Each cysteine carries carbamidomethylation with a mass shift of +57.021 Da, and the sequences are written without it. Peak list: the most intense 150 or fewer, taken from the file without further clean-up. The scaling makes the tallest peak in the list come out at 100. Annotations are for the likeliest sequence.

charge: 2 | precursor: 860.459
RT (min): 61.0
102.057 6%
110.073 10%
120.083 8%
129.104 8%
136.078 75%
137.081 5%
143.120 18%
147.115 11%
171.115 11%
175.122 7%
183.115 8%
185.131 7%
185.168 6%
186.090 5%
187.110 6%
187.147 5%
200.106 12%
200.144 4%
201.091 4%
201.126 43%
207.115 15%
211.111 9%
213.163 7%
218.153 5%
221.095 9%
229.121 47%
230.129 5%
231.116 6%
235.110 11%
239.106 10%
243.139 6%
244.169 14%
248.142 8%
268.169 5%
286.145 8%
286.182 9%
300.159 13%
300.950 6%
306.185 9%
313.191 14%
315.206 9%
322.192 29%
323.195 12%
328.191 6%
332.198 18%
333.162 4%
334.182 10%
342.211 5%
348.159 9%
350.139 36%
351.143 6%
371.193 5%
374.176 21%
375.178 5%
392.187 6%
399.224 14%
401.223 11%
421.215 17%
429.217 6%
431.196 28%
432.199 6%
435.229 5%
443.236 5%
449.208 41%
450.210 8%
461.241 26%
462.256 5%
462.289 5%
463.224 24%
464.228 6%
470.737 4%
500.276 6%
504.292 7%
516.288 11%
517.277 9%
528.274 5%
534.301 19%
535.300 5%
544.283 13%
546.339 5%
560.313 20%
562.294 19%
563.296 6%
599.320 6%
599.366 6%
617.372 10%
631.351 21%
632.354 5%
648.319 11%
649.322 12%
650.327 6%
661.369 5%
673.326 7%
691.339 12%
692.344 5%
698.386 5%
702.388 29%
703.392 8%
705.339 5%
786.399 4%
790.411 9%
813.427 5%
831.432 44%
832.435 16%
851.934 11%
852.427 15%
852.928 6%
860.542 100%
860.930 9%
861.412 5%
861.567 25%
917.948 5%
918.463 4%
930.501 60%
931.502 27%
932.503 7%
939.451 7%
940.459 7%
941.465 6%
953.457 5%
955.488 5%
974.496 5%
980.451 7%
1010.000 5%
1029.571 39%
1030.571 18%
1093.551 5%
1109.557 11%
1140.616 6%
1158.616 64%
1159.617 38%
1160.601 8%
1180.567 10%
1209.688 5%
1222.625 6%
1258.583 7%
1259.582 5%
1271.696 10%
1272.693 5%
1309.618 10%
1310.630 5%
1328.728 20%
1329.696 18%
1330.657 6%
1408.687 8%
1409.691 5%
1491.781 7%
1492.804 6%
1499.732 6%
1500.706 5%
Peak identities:
  147.115 y1+ +K
  218.153 y2+ +A
  332.198 y3+ +N
  461.241 y4+ +E
  560.313 y5+ +V
  631.351 y6+ +A
  702.388 y7+ +A
  831.432 y8+ +E
  930.501 y9+ +V
  1029.571 y10+ +V
  1158.616 y11+ +E
  1271.696 y12+ +I
  1328.728 y13+ +G
  1491.781 y14+ +Y
  229.121 b2+ +EV
  392.187 b3+ +Y
  449.208 b4+ +G
  562.294 b5+ +I
  691.339 b6+ +E
  790.411 b7+ +V
  1160.601 b11+
  129.104 y1-H2O+
  200.144 y2-H2O+
  813.427 y8-H2O+
  1140.616 y11-H2O+
  211.111 b2-H2O+
  374.176 b3-H2O+
  431.196 b4-H2O+
  544.283 b5-H2O+
  673.326 b6-H2O+
  102.057 a1+
  201.126 a2+
  421.215 a4+
  534.301 a5+
  143.120 internal GI-CO
  171.115 internal GI
  186.090 internal NA
  201.091 internal EA
  221.095 internal YG
  243.139 internal IE
  300.159 internal GIE
  328.191 internal EVV
  334.182 internal YGI
  463.224 internal YGIE
  136.078 Y immonium
  137.081 Y immonium iso1
  375.178 b3-H2O+ iso1
  432.199 b4-H2O+ iso1
  450.210 b4+ iso1
  464.228 internal YGIE iso1
  535.300 a5+ iso1
  563.296 b5+ iso1
  632.354 y6+ iso1
  692.344 b6+ iso1
  703.392 y7+ iso1
  832.435 y8+ iso1
  931.502 y9+ iso1
  932.503 y9+ iso2
  1030.571 y10+ iso1
  1159.617 y11+ iso1
  1272.693 y12+ iso1
Best hit: EVYGIEVVEAAVENAK 0.99
Modifications: none; Theoretical neutral mass: 1718.8727 Da; Share of listed intensity explained: 56%; Backbone bonds with an ion: 14 of 15; Protein: 23S rRNA (Uracil(1939)-C(5))-methyltransferase RlmD (rlmD, A0AAW9JQC8); Organism: Carnobacterium maltaromaticum; Observed mass: 1718.903 Da; Residues whose order the peaks leave open: E1-V2
Looks chimeric with: QAIVESLMNHFFER [z=2] - y1+ 175.122, b2+ 200.106, b3+ 313.191, y7+ 980.451, y9+ 1180.567, y10+ 1309.618, y11+ 1408.687

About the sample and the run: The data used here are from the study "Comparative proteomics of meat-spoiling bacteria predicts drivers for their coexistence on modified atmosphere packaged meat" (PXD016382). Sample details: material: bacterial cells; medium: meat simulation medium; time: exponential growth phase. Protein cleavage by trypsin. Note that the data were acquired on Q Exactive HF-X with HCD fragmentation.